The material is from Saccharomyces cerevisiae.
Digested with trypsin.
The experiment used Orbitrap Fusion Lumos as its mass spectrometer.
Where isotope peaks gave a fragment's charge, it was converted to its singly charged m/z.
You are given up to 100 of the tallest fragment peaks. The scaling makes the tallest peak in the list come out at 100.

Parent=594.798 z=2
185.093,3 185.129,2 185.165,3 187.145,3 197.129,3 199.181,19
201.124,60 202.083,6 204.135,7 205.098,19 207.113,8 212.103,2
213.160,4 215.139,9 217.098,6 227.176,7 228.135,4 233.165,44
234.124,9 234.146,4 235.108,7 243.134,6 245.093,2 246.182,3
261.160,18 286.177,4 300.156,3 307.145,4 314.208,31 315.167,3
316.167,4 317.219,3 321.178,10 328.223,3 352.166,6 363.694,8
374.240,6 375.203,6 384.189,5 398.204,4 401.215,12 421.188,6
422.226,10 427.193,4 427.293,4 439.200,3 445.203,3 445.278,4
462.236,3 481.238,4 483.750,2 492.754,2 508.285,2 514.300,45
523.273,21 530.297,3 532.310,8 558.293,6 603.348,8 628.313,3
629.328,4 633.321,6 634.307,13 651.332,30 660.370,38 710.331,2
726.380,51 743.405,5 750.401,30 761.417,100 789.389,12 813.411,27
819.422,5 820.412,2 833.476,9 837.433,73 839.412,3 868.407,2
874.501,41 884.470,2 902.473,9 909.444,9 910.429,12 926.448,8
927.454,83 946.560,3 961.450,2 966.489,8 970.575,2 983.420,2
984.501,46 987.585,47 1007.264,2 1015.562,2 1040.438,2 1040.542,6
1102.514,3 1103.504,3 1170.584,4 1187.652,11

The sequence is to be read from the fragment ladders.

The precursor sits at m/z 594.798 with charge 2+, so the neutral mass is 1187.581 Da.

From a start of water plus a proton (19.018), the y ions read from the C-terminal end:
y2 234.146: +215.128 = a mass that would fit K + S
y3 321.178: +87.032 = S
y4 422.226: +101.048 = T
y5 523.273: +101.047 = T
y6 651.332: +128.059 = Q
y7 750.401: +99.069 = V
y8 837.433: +87.032 = S
y9 984.501: +147.068 = F
Subtracting the last y ion from MH+: 204.09 = a mass that would fit F + G

We read the b series from the N-terminus, starting from a proton (1.007):
b2 205.098: +204.091 = a mass that would fit F + G
b3 352.166: +147.068 = F
b4 439.200: +87.034 = S

These singly charged ions give only part of the sequence: (204.091 Da)FSVQTTS(215.128 Da).

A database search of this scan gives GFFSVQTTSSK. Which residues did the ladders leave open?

- GF: calculated 204.090, observed 204.091
- SK: calculated 215.127, observed 215.128
The peptide's calculated mass is 1187.582 Da.

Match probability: 99%
Assigned peaks: 837.433 is y8; 984.501 is y9; 651.332 is y6; 750.401 is y7; 523.273 is y5; 205.098 is b2; 634.307 is y6-NH3; 321.178 is y3; 422.226 is y4; 966.489 is y9-H2O; 421.188 is b4-H2O; 352.166 is b3; 633.321 is y6-H2O; 819.422 is y8-H2O; 234.146 is y2; 315.167 is int SVQ; 439.200 is b4; 462.236 is int FSVQ; 492.754 is y9++; 483.750 is y9-H2O++; 820.412 is y8-NH3